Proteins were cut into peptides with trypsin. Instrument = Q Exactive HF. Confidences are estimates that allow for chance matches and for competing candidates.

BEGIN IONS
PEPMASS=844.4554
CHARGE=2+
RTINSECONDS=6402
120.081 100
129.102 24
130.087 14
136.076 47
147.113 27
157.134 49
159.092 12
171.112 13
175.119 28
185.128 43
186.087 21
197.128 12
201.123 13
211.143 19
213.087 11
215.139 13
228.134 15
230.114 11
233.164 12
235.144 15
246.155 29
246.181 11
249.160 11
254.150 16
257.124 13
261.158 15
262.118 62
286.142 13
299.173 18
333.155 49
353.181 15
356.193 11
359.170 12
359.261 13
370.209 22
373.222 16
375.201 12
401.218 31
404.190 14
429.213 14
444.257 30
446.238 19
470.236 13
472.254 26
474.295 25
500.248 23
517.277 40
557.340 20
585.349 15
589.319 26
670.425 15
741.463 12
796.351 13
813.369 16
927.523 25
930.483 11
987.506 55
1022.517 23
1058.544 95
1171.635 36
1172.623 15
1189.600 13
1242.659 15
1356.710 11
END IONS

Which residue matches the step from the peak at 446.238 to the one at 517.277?
A residue mass of 71.037, that of alanine (A), matches the observed gap of 71.039.

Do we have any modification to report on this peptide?
No modifications to list.

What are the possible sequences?
1. ALFNAIAGNNIDDLVK (99%)

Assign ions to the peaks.
120.081  imm. F
129.102  y(1)-H2O
130.087  y(1)-NH3
147.113  y(1)
157.134  a(2)
185.128  b(2)
186.087  internal NA
228.134  internal NI
233.164  internal LF-CO
246.181  y(2)
261.158  internal LF
262.118  internal FN
299.173  internal NAI
333.155  internal FNA
356.193  internal IAGN
359.261  y(3)
370.209  internal NAIA
375.201  internal LFN
429.213  b(4)-NH3
446.238  b(4)
474.295  y(4)
500.248  b(5)-NH3
517.277  b(5)
589.319  y(5)
930.483  y(8)
987.506  y(9)
1058.544  y(10)
1171.635  y(11)
1242.659  y(12)
1356.710  y(13)

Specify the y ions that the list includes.
y1, y2, y3, y4, y5, y8, y9, y10, y11, y12 and y13.

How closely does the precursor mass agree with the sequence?
m/z calculated: 844.4543. Resulting error: +1.3 ppm.